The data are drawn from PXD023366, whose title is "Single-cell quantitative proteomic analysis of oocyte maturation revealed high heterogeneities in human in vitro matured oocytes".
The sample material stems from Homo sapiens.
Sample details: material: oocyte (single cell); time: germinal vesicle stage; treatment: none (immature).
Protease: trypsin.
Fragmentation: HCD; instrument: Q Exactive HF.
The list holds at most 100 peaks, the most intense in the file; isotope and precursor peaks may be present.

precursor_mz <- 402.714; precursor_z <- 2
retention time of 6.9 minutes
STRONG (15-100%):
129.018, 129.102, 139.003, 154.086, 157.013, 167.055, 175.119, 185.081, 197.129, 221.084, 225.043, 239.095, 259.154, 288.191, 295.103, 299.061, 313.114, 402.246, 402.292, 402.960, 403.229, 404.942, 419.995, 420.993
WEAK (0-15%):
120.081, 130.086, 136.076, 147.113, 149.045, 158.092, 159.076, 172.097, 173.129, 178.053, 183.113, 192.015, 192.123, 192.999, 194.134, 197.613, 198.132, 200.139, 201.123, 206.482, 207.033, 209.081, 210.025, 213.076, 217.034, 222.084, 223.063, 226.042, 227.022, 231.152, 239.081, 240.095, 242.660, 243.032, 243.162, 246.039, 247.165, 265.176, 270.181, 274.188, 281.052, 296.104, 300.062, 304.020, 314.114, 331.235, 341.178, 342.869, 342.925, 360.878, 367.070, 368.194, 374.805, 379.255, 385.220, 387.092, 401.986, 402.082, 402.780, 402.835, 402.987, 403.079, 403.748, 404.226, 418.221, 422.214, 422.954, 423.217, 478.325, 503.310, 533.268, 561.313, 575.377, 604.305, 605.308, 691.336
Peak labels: 175.119 y1, 691.336 y7, 604.305 y6, 173.129 a2, 158.092 y1-17, 201.123 b2, 183.113 b2-18, 533.268 y5, 605.308 y6 M+1
Peptide: LSAEASAR (confidence 90%)
Modifications: none
Chemical formula: C32H57N11O13
Precursor neutral mass: 803.413 Da
Residues whose order the peaks leave open: E4-A7